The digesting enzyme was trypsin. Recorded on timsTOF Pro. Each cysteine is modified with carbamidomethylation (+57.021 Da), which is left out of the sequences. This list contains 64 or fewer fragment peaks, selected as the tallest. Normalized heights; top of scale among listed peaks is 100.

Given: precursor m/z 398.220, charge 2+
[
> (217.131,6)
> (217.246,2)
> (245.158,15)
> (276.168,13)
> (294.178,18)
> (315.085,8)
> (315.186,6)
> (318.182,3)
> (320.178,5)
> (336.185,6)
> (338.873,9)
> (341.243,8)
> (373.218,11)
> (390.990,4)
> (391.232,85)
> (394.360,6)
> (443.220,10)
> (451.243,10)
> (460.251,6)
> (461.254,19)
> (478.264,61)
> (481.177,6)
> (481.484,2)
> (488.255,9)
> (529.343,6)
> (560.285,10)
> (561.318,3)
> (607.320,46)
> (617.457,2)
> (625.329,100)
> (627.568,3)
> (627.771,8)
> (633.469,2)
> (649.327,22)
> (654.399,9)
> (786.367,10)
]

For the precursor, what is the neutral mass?
Evaluating 2 × (m/z − 1.00728) gives 794.425 Da.

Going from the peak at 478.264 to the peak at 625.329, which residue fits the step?
Here the gap is 147.065, a match for phenylalanine (F) with its residue mass of 147.068.

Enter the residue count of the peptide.
7 amino acid residues.

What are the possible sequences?
GIFSPFK, 0.99

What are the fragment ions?
294.178 = y2 | 391.232 = y3 | 478.264 = y4 | 625.329 = y5 | 318.182 = b3 | 649.327 = b6 | 276.168 = y2-H2O | 373.218 = y3-H2O | 460.251 = y4-H2O | 607.320 = y5-H2O

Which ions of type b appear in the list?
b3 and b6.

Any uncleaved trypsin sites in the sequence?
No.

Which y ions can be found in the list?
y2, y3, y4 and y5.

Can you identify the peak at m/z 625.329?
mz=625.329; ion=y5; description=the last 5 residues (FSPFK), charge 1+